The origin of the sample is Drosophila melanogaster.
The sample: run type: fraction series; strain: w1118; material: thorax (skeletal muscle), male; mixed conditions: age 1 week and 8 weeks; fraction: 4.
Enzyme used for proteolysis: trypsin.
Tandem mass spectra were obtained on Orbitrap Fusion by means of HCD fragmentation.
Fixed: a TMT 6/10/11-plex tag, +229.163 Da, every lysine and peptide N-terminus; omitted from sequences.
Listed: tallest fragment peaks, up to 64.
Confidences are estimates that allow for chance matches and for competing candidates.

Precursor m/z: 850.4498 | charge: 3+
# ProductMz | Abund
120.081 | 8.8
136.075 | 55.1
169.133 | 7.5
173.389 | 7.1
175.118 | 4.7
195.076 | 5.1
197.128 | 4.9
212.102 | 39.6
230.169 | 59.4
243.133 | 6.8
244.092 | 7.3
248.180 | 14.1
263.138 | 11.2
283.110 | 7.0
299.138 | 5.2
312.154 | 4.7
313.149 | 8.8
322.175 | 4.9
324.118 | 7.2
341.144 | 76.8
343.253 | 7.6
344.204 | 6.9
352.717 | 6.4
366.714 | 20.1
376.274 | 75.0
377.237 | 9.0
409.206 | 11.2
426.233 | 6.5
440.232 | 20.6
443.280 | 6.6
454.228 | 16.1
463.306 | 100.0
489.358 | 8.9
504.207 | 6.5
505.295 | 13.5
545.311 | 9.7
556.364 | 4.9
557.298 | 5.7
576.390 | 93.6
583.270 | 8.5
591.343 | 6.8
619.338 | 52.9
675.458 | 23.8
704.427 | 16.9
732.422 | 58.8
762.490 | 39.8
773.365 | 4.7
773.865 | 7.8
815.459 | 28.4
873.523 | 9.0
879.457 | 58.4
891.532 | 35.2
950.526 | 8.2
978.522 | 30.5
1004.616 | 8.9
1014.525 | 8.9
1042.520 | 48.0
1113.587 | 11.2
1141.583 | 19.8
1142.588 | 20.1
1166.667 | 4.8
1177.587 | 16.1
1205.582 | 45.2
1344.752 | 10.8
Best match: FQNIM[+15.9949]YYPNEIESVISK (prob. 0.99)
Formula: C111[13C]8H183N23[15N]2O34S; Precursor error: -0.5 ppm; Matched intensity: 82%; Bond coverage: 14 of 16; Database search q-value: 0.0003; Taxon: Drosophila melanogaster; Precursor neutral mass: 2548.328 Da; Stretches of unproven order: P8-E10
Assigned peaks: 120.081 immonium F; 136.075 immonium Y; 212.102 internal PN; 230.169 intact tag; 243.133 internal EI; 244.092 internal NE; 341.144 internal PNE; 376.274 y1; 377.237 b1; 454.228 internal PNEI; 463.306 y2; 504.207 internal YPNE; 505.295 b2; 576.390 y3; 583.270 internal PNEIE; 591.343 a3; 619.338 b3; 675.458 y4; 704.427 a4; 732.422 b4; 762.490 y5; 815.459 b5-CH4SO; 873.523 y6-H2O; 879.457 b5; 891.532 y6; 978.522 b6-CH4SO; 1004.616 y7; 1014.525 a6; 1042.520 b6; 1141.583 b7-CH4SO; 1142.588 b7-CH4SO+i; 1177.587 a7; 1205.582 b7; 1344.752 y10